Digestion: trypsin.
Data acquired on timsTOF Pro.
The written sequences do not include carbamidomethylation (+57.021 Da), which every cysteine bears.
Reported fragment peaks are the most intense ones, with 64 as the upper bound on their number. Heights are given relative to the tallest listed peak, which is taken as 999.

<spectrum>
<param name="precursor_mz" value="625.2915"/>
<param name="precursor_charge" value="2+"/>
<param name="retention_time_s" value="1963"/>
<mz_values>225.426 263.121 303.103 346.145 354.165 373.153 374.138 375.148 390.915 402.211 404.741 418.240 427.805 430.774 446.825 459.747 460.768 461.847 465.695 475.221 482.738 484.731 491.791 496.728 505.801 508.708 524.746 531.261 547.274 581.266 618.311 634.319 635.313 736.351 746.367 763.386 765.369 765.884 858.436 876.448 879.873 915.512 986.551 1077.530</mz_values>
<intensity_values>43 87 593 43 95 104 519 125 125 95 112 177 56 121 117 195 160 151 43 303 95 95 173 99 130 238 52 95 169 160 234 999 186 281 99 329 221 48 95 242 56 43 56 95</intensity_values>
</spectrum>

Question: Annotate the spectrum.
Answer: 634.319 = y6 | 303.103 = b2 | 374.138 = b3 | 876.448 = y8 | 418.240 = y4 | 547.274 = y5 | 858.436 = y8-H2O | 346.145 = a3

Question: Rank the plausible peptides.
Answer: (+42.01)-MEALESEGVSR
Confidence: 0.99

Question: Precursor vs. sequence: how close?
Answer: The theoretical value, m/z 625.2901, yields a relative error of +2.3 ppm.

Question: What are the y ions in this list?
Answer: y4, y5, y6 and y8.

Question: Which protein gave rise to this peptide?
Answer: GRIP domain-containing protein (JEQ12_013918, A0A836D4K9), residues 1 to 11; it is shared, with other genes numbering 1.

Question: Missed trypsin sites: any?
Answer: There are none.